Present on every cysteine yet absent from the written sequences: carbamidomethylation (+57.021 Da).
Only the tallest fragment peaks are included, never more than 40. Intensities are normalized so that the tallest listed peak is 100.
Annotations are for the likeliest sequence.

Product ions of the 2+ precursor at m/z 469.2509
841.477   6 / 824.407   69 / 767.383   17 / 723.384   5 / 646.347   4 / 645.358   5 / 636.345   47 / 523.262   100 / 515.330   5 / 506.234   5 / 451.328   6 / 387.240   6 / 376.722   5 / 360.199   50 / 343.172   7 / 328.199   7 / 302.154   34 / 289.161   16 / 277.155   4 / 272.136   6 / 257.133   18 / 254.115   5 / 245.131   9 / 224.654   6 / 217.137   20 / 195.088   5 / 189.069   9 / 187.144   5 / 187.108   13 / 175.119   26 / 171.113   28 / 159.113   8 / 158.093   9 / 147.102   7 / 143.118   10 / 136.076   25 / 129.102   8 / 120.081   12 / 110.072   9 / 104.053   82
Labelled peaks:
104.053 → M immonium
136.076 → Y immonium
143.118 → a2
158.093 → y1-NH3
171.113 → b2
175.119 → y1
189.069 → int(GM)
217.137 → int(ML-CO)
245.131 → int(ML)
272.136 → y3-NH3
277.155 → int(LY)
289.161 → y3
302.154 → b3
343.172 → y4-NH3
360.199 → y4
506.234 → y5-NH3
523.262 → y5
636.345 → y6
767.383 → y7
824.407 → y8
Proposed peptides: {"IGMLYAGGR": "99%"}
Modifications: none
Elemental formula: C41H68N12O11S
Mass error: +2.3 ppm
Share of listed intensity explained: 80%
Cleavages seen: 7 of 8
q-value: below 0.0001
Source protein: Tetratricopeptide repeat protein 29 (p44, A9ZPM1)
Position in protein: 268-276
Species: Chlamydomonas reinhardtii

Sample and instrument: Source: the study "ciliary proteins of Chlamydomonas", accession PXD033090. The sample under study is from Chlamydomonas reinhardtii. Sample details: strain: 21gr (CC-1690, mt+); genotype: wild type; material: cilia. Digestion: trypsin. Precursors were fragmented using HCD; instrument: Q Exactive HF.